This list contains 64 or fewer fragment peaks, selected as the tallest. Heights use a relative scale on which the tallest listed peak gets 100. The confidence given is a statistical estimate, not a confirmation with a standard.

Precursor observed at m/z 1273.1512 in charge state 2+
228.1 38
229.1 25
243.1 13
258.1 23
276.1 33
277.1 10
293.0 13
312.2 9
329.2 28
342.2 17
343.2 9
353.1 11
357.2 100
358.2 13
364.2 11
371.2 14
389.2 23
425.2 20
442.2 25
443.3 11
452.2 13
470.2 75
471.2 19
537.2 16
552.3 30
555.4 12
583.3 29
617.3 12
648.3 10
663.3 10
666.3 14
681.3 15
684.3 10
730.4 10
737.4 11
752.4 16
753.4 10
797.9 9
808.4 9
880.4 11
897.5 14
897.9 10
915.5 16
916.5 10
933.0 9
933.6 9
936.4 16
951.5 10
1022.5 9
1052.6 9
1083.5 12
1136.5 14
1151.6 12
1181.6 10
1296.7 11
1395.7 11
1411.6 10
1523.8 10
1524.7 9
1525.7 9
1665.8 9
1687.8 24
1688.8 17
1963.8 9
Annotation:
y2 276.1
y3 389.2
y4 552.3
y5 681.3
y6 752.4
y7 880.4
y8 951.5
y9 1022.5
y10 1151.6
y15 1687.8
b3 228.1
b4 357.2
b5 470.2
b6 583.3
b7 730.4
b9 915.5
b10 1052.6
b11 1181.6
b12++ 648.3
b14 1523.8
b15++ 797.9
b16 1665.8
b18++ 933.0
y2-H2O 258.1
y3-H2O 371.2
y5-H2O 663.3
b5-H2O 452.2
b9-H2O 897.5
a4 329.2
a5 442.2
a6 555.4
b4 13C 358.2
b5 13C 471.2
y6 13C 753.4
b9 13C 916.5
b14 13C 1524.7
y15 13C 1688.8
Assignment: GAVEIIFKGHENVEAAQAEYIEK (prob. 99%)
PTMs: none | Chemical formula: C114H177N29O37 | Theoretical neutral mass: 2544.2860 Da | Share of listed intensity explained: 69% | Backbone bonds with an ion: 19 of 22 | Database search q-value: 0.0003 | From protein: Propionyl-CoA carboxylase beta chain, mitochondrial (PCCB, P05166) | Location: 467-489 | Order not shown by the fragments: G1-V3, E22-K23

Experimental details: The origin of the sample is Homo sapiens. The sample: strain: HEK293A; material: cells; genotype: co-transfected NTD-RRP1B and CTD-PP1g split TurboID; treatment: biotin labeling; time: 4 h biotin labeling; extract: streptavidin affinity purification, on-bead digestion. The peptides come from proteins digested with trypsin. Mass spectrometer: LTQ Orbitrap. Fragmentation method: HCD. Expect fragment mass errors of up to 0.5 m/z.